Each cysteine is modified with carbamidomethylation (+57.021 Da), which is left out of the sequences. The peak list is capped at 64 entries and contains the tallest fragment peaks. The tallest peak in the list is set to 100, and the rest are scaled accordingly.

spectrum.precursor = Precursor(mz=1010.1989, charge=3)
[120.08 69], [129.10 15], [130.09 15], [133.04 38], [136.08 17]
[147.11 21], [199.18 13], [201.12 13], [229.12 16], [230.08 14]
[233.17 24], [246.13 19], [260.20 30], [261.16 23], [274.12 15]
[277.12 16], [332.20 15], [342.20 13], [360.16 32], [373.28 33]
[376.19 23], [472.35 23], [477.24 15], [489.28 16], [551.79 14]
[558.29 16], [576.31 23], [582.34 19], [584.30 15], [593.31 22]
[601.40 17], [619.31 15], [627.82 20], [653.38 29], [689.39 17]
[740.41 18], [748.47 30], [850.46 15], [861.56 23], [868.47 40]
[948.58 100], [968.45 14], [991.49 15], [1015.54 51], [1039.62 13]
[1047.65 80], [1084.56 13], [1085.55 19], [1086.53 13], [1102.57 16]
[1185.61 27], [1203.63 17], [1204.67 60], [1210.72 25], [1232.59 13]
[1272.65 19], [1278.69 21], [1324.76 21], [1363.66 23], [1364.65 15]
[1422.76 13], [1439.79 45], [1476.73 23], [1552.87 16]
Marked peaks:
ion	m/z
imm(F)	120.08
y1-H2O	129.10
y1-NH3	130.09
imm(C(cam))	133.04
imm(Y)	136.08
y1	147.11
SL internal	201.12
LD internal	229.12
DN internal	230.08
a2	233.17
CL-CO internal	246.13
y2	260.20
b2	261.16
CL internal	274.12
FE internal	277.12
b3	332.20
LLD internal	342.20
y3	373.28
FEV internal	376.19
y4	472.35
SLFE internal	477.24
LFEV internal	489.28
b10 2+	551.79
b5	582.34
b11-H2O 2+	593.31
y5	601.40
b6	653.38
b7	740.41
y6	748.47
b8-H2O	850.46
y7	861.56
b8	868.47
y8	948.58
b17 2+	991.49
b9	1015.54
y9	1047.65
b10-H2O	1084.56
b10-NH3	1085.55
b10	1102.57
b11-H2O	1185.61
b11	1203.63
y10	1210.72
y11	1324.76
b12	1363.66
y12-NH3	1422.76
y12	1439.79
b13	1476.73
y13	1552.87
Shortlist:
1. LFALHASQFSTCLLDNYVSLFEVLLK [confident, 99%]
Molecular formula: C142H218N32O39S; From protein: DNA-dependent protein kinase catalytic subunit (PRKDC, P78527); Position in protein: 274-299; Precursor neutral mass: 3027.575 Da; Order not shown by the fragments: L1-F2, L4-H5

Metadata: The sample is from Homo sapiens. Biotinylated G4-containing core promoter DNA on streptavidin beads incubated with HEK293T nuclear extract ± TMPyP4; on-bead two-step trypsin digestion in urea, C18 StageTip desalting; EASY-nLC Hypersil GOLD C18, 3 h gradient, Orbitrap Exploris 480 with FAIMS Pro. Recorded for this sample: strain: HEK293T; material: nuclear extract; extract: pull-down with biotinylated G4-containing core promoter DNA; treatment: vehicle (DMSO). Cleavage enzyme: trypsin. Which instrument and fragmentation? Orbitrap Exploris 480 and HCD.